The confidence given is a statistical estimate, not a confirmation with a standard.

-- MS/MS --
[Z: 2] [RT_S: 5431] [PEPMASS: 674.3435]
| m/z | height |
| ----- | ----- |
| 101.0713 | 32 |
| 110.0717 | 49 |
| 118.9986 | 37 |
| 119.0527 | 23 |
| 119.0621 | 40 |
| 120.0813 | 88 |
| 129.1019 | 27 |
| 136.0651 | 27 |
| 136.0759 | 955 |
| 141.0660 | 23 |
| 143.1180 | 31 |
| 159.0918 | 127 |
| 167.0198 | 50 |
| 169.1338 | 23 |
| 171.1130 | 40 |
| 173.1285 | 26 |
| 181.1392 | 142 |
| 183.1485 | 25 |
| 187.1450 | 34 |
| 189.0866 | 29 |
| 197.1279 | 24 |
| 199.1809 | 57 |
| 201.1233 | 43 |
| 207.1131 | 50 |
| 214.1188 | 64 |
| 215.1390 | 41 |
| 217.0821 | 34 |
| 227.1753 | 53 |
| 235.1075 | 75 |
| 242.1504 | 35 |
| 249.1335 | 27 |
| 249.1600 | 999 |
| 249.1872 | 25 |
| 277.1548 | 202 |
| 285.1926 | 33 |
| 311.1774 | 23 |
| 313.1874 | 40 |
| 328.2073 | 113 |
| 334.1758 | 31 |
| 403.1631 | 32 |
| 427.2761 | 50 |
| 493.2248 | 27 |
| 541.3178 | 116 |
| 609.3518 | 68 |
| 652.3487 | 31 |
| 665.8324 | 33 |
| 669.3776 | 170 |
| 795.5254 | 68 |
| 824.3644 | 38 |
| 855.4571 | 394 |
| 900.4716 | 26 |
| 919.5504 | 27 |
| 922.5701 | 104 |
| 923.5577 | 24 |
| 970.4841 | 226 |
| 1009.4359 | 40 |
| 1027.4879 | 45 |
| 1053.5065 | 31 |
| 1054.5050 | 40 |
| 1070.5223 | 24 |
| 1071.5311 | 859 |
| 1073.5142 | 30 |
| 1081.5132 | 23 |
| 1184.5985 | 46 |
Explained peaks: 181.1392: y1 +R[Label:13C(6)], 328.2073: y2 +F, 427.2761: y3 +V, 541.3178: y4 +N, 669.3776: y5 +Q, 855.4571: y6 +W, 970.4841: y7 +D, 1071.5311: y8 +T, 277.1548: b2 +YI, 493.2248: b4 +TD, 311.1774: y2-NH3, 652.3487: y5-NH3, 1054.5050: y8-NH3, 249.1600: a2, 665.8324: prec-NH3++, 187.1450: int IT-CO, 189.0866: int TD-CO, 197.1279: int IT-H2O, 214.1188: int NV, 215.1390: int IT, 217.0821: int TD, 403.1631: int TDW, 101.0713: Imm-Q, 120.0813: Imm-F, 136.0759: Imm-Y, 159.0918: Imm-W
Match: YITDWQNVFR[Label:13C(6)]
Estimated confidence: secure
Alternatives: none in contention
Molecular formula: C57[13C]6H88N16O17; Precursor mass error: +0.7 ppm; Intensity explained: 77%; Bond coverage: 8 of 9; Organism: Homo sapiens; Observed mass: 1346.672 Da

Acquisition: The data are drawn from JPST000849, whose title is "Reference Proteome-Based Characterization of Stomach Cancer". The biological material was derived from Homo sapiens. Protein cleavage by trypsin. The instrument in this experiment was Q Exactive; ions were fragmented by HCD.